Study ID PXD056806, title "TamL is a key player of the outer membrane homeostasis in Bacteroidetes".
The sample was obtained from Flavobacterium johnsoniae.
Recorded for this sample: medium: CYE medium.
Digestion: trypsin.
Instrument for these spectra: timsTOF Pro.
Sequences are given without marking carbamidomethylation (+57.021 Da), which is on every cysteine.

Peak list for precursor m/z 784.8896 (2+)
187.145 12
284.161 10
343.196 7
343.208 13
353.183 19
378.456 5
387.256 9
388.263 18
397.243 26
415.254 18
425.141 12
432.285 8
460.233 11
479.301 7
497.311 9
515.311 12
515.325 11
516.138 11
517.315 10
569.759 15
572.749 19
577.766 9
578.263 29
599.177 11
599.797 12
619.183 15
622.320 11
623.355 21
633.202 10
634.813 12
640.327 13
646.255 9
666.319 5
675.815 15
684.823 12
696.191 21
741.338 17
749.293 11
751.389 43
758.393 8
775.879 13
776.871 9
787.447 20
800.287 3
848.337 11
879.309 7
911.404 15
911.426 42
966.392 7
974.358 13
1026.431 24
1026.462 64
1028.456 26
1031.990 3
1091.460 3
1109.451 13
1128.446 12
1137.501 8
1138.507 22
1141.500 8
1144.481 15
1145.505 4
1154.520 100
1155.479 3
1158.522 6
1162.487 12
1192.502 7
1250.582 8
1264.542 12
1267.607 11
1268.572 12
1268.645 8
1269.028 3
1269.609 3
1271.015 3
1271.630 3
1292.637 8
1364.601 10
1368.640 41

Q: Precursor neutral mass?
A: 1567.765 Da, i.e. (m/z − 1.00728) × 2.

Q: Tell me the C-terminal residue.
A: K, that is, lysine.

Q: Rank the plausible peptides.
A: TVTLQDCESQFLK
Conf.: very high

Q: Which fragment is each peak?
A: 751.389: y6, 911.426: y7, 1026.462: y8, 1154.520: y9, 577.766: y9^2+, 1267.607: y10, 1368.640: y11, 684.823: y11^2+, 415.254: b4, 1162.487: b10, 517.315: y4-H2O, 1137.501: y9-NH3, 1250.582: y10-NH3, 675.815: y11-H2O^2+, 284.161: b3-H2O, 397.243: b4-H2O, 640.327: b6-H2O, 1144.481: b10-H2O, 387.256: a4, 775.879: precursor-H2O^2+, 343.196: internal-TLQ

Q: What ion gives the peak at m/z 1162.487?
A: Peak at m/z 1162.487, assigned b10: the first 10 residues (TVTLQDCESQ), charge 1+.